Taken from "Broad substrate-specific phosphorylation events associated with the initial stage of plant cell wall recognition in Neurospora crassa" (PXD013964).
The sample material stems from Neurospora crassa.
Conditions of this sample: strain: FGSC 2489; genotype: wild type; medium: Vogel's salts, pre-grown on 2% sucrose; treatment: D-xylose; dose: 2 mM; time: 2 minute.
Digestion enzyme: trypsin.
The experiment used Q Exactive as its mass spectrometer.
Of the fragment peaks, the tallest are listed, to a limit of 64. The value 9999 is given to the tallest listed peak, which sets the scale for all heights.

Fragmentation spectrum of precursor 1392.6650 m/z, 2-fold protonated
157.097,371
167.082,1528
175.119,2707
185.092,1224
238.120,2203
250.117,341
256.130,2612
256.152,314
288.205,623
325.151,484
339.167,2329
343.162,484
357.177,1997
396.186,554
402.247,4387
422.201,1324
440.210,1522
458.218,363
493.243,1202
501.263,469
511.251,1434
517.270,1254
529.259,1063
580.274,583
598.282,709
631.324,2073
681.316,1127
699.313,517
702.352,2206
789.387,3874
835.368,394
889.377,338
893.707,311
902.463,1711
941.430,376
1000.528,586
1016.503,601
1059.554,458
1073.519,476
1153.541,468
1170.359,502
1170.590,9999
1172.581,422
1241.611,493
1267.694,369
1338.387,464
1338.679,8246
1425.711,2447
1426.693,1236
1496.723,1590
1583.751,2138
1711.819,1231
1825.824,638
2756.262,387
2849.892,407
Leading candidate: PSATTASTNGANGASASPAPGNLSANDNIR
ID confidence: moderate, 70%
Competing matches: SPATTASTNGANGASASPAPGNLSANDNIR, very weak, 25%
Neutral mass: 2783.315 Da
Explained peaks under the best match:
  157.097 a2
  167.082 b2-H2O
  175.119 y1
  185.092 b2
  238.120 b3-H2O
  256.130 b3
  288.205 y2
  339.167 b4-H2O
  343.162 internal-DNI
  357.177 b4
  402.247 y3
  440.210 b5-H2O
  458.218 b5
  501.263 a6
  511.251 b6-H2O
  517.270 y4
  529.259 b6
  598.282 b7-H2O
  631.324 y5
  702.352 y6
  789.387 y7
  902.463 y8
  941.430 b11-H2O
  1016.503 y9
  1073.519 y10
  1153.541 y11-NH3
  1170.590 y11
  1241.611 y12
  1338.679 y13
  1425.711 y14
  1496.723 y15
  1583.751 y16
  1711.819 b20